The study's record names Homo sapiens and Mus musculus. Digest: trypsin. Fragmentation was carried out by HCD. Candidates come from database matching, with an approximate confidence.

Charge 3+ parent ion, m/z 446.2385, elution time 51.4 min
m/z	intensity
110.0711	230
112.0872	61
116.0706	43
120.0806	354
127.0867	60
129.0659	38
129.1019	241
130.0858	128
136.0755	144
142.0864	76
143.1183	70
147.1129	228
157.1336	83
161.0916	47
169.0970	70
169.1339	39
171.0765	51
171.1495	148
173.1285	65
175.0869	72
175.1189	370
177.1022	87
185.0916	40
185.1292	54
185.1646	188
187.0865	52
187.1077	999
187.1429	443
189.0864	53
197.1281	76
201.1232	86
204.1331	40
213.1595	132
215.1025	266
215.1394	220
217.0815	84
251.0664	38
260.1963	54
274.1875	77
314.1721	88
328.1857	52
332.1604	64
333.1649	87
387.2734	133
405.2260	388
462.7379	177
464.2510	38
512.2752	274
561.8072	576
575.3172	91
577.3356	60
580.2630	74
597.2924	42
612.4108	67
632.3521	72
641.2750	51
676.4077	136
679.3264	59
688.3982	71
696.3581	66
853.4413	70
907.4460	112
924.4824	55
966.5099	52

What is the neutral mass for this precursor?
Neutral mass = 3 × (m/z − 1.00728) = 1335.694 Da.

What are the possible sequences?
DVVVDLVCYRR
Conf.: very high
Not ruled out: none

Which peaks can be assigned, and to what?
112.0872 = immonium R-NH3; 136.0755 = immonium Y; 175.1189 = y1; 185.1646 = internal LV-CO; 187.1077 = a2; 213.1595 = internal LV; 215.1025 = b2; 314.1721 = b3; 328.1857 = internal VDL; 405.2260 = y6++; 462.7379 = y7++; 512.2752 = y8++; 561.8072 = y9++; 580.2630 = y4-NH3; 597.2924 = y4; 679.3264 = y5-NH3; 696.3581 = y5; 907.4460 = y7-NH3; 924.4824 = y7

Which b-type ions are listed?
b2 and b3.

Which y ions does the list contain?
y1, y4, y5, y6, y7, y8 and y9.

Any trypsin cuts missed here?
1 (after R10).